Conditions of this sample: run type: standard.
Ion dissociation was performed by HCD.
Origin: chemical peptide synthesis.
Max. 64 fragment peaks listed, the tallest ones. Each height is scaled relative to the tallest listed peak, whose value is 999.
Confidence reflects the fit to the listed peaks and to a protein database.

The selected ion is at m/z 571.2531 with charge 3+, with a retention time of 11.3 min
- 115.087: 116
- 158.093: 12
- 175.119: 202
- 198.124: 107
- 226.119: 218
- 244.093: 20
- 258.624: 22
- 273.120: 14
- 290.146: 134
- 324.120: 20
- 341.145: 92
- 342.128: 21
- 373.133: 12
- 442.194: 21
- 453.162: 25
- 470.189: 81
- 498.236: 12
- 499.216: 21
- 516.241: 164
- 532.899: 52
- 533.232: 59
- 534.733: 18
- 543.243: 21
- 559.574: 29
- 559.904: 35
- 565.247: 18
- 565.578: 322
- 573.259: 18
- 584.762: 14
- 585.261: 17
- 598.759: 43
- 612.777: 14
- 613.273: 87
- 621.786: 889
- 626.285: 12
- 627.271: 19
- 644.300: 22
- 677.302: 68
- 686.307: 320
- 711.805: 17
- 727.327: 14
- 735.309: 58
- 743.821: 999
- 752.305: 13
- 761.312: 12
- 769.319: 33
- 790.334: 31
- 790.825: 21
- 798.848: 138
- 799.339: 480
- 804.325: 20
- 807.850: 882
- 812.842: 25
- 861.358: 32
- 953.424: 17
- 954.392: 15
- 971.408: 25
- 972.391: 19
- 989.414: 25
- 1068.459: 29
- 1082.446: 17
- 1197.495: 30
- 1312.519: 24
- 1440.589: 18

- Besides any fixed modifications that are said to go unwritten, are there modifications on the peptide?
  Yes, the peptide bears carbamidomethylation on C9.

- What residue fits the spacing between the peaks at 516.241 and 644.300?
  The interval measures 128.059 and matches glutamine (Q), residue mass 128.059.

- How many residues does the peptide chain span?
  The peptide has 14 residues.

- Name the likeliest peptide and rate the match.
  PQDEPRQGC(+57.02)QPEDR
Estimated confidence: 99%
Other candidates: none

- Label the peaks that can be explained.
  y1-NH3 = 158.093; y1 = 175.119; a2 = 198.124; b2 = 226.119; int. QD = 244.093; y4++ = 258.624; y2-NH3 = 273.120; y2 = 290.146; b3-NH3 = 324.120; b3 = 341.145; int. DEP = 342.128; int. QDE = 373.133; a4 = 442.194; b4-NH3 = 453.162; b4 = 470.189; y4-H2O = 498.236; y4-NH3 = 499.216; y4 = 516.241; b9++ = 534.733; prec-H2O+++ = 565.247; prec-NH3+++ = 565.578; y9++ = 573.259; b10++ = 598.759; y10-H2O++ = 612.777; y10-NH3++ = 613.273; y10++ = 621.786; y5-H2O = 626.285; y5-NH3 = 627.271; y5 = 644.300; y11-H2O++ = 677.302; y11++ = 686.307; b12++ = 711.805; int. PRQGC(+57.02)Q = 727.327; y12-NH3++ = 735.309; y12++ = 743.821; b13++ = 769.319; y13-H2O++ = 798.848; y13-NH3++ = 799.339; y6 = 804.325; y13++ = 807.850; y7 = 861.358; y8-H2O = 971.408; y8-NH3 = 972.391; y8 = 989.414; b9 = 1068.459